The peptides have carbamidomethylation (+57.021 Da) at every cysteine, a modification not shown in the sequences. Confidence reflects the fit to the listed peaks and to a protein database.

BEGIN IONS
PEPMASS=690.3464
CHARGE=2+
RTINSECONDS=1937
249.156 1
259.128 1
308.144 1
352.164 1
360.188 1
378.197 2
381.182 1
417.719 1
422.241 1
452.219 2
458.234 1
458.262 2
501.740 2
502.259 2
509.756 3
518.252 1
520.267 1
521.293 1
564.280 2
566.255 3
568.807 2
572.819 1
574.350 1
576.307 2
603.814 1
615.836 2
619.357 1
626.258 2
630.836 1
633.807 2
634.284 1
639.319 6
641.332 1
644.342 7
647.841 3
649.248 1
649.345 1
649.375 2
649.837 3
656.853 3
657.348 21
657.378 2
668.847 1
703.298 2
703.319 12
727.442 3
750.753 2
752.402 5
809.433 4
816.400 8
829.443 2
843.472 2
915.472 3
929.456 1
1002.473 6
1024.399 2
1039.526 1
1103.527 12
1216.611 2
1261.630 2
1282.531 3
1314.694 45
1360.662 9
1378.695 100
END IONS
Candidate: YITWIHNAM[Oxidation]SK (high)
Elemental formula: C63H94N16O17S; Monoisotopic mass: 1378.6704 Da; Precursor mass error: +5.7 ppm; Explained intensity: 22%; Cleavages seen: 8 of 10; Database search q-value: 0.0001; Order not fixed by the main ion series: M9-K11
Identified fragments:
  249.156 a2
  352.164 y6^2+
  360.188 b3-H2O
  378.197 b3
  381.182 y3
  452.219 y4
  501.740 y8^2+
  502.259 y5-CH4SO
  564.280 b4
  566.255 y5
  639.319 y6-CH4SO
  703.319 y6
  752.402 y7-CH4SO
  816.400 y7
  1002.473 y8
  1039.526 y9-CH4SO
  1103.527 y9
  1216.611 y10

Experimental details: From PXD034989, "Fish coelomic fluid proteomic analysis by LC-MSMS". The sample was digested using trypsin. What were the spectra measured on? timsTOF Pro.